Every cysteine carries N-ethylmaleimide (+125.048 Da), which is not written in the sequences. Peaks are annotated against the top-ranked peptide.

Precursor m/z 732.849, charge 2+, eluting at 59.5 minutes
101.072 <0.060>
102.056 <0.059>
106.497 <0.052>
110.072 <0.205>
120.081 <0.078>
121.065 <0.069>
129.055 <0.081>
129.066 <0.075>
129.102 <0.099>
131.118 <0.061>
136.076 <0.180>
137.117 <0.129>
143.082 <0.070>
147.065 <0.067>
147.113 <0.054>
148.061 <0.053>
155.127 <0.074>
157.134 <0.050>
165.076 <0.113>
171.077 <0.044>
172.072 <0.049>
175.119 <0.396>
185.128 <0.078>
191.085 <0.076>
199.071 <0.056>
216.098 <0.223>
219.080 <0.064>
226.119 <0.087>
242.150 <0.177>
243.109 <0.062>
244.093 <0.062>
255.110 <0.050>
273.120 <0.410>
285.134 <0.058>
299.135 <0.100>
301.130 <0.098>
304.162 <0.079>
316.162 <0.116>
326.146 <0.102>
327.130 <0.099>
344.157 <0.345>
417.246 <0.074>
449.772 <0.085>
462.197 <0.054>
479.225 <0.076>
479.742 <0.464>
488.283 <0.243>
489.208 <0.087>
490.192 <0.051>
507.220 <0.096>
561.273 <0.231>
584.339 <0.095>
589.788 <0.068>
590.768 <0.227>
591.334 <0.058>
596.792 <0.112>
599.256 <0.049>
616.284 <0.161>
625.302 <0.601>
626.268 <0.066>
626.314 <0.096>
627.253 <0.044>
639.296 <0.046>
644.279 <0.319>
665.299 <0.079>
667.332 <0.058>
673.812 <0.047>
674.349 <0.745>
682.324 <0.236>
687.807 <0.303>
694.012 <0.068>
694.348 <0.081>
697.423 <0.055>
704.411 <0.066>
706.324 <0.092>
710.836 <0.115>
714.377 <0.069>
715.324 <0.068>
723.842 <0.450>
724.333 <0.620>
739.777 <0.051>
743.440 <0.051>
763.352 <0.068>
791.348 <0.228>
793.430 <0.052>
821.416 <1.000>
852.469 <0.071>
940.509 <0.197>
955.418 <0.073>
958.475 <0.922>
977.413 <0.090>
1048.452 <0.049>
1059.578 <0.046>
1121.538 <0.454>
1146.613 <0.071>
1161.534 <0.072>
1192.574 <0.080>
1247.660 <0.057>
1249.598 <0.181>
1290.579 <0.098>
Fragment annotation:
| m/z | ion |
|---|---|
| 175.119 | y1+ |
| 304.162 | y2+ |
| 417.246 | y3+ |
| 488.283 | y4+ |
| 674.349 | y6+ |
| 821.416 | y7+ |
| 958.475 | y8+ |
| 479.742 | y8++ |
| 1121.538 | y9+ |
| 561.273 | y9++ |
| 1192.574 | y10+ |
| 596.792 | y10++ |
| 1249.598 | y11+ |
| 625.302 | y11++ |
| 682.324 | y12++ |
| 216.098 | b2+ |
| 273.120 | b3+ |
| 344.157 | b4+ |
| 507.220 | b5+ |
| 644.279 | b6+ |
| 791.348 | b7+ |
| 977.413 | b9+ |
| 489.208 | b9++ |
| 1048.452 | b10+ |
| 1161.534 | b11+ |
| 1290.579 | b12+ |
| 673.812 | y12-NH3++ |
| 199.071 | b2-NH3+ |
| 255.110 | b3-H2O+ |
| 326.146 | b4-H2O+ |
| 327.130 | b4-NH3+ |
| 490.192 | b5-NH3+ |
| 626.268 | b6-H2O+ |
| 627.253 | b6-NH3+ |
| 316.162 | a4+ |
| 479.225 | a5+ |
| 616.284 | a6+ |
| 763.352 | a7+ |
| 723.842 | precursor-H2O++ |
| 724.333 | precursor-NH3++ |
| 101.072 | internal-GA-CO |
| 129.066 | internal-GA |
| 157.134 | internal-AL-CO |
| 172.072 | internal-NG |
| 185.128 | internal-AL |
| 243.109 | internal-NGA |
| 285.134 | internal-HF |
| 301.130 | internal-YH |
| 102.056 | imm. E |
| 110.072 | imm. H |
| 120.081 | imm. F |
| 136.076 | imm. Y |
ID: TNGAYHFGEALER
Posterior probability: 0.99
Modified residues: none | Calculated monoisotopic mass: 1463.6793 Da | Bonds covered: 11 of 12 | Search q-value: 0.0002 | Observed mass: 1463.683 Da

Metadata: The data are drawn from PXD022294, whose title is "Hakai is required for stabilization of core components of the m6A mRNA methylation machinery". The sample analysed here came from Drosophila melanogaster. The sample: strain: S2R+; material: cells; silac mix: Hakai knockdown (heavy) vs lacZ control knockdown (light), forward. The digestion used trypsin. Acquisition: HCD on Q Exactive Plus.